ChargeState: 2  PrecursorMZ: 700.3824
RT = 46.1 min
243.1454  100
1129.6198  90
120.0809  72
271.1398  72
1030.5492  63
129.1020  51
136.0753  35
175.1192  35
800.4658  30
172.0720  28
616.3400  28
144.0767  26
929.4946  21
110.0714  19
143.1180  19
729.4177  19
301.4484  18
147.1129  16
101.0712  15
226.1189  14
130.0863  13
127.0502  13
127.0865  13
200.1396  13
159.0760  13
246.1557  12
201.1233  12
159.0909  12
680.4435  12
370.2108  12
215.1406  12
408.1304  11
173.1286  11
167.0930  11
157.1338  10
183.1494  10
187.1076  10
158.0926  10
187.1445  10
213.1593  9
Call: (cam)-NVVTEALGALEAR
Estimated confidence: 85%
Elemental formula: C59H102N18O21
Calculated monoisotopic mass: 1398.7467 Da
Matched intensity: 57%
Bond coverage: 9 of 12
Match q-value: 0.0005
From protein: Receptor expression-enhancing protein 6 (A0A3Q2HUQ2)
Taxon: Equus caballus
Residues whose order the peaks leave open: G8-E11
What each peak is:
243.1454: a2
1129.6198: y11
271.1398: b2
1030.5492: y10
175.1192: y1
800.4658: y8
172.0720: b1
616.3400: y6
144.0767: a1
929.4946: y9
729.4177: y7
246.1557: y2
201.1233: int VT
370.2108: b3
173.1286: int VT-CO
158.0926: y1-NH3

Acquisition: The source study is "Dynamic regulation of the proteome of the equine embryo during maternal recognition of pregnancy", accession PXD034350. Derived from Equus caballus. Recorded for this sample: material: embryo (conceptus). The protein sample was treated with trypsin for digestion. Recorded with HCD fragmentation (instrument: Q Exactive HF).